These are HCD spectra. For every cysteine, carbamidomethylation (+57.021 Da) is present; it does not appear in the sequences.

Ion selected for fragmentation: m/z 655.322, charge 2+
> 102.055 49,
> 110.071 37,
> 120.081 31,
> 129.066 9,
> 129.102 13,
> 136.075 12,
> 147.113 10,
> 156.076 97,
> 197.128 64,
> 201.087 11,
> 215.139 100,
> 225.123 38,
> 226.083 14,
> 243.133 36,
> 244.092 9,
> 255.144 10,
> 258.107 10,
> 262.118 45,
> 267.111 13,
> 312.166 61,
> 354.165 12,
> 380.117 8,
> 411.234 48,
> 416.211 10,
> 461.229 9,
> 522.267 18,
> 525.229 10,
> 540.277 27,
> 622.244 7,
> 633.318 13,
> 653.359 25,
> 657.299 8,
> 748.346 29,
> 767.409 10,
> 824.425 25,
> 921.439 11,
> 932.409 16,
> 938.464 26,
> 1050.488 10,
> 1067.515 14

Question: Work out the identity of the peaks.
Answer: y(1) = 156.076, y(2) = 255.144, y(3) = 312.166, y(4) = 411.234, y(5) = 540.277, y(6) = 653.359, y(7) = 767.409, y(8) = 824.425, y(9) = 938.464, y(10) = 1067.515, b(2) = 243.133, y(5)-H2O = 522.267, y(9)-NH3 = 921.439, y(10)-NH3 = 1050.488, b(2)-H2O = 225.123, b(3)-H2O = 354.165, b(5)-H2O = 525.229, a(1) = 102.055, a(2) = 215.139, int EN-H2O = 226.083, int EN = 244.092, immonium H = 110.071

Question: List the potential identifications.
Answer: ELENGNLEVGVH - very high

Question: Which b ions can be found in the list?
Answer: b2.

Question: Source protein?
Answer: Exosome complex exonuclease RRP44 (DIS3, Q9Y2L1), residues 494 to 505.

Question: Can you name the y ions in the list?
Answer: y1, y2, y3, y4, y5, y6, y7, y8, y9 and y10.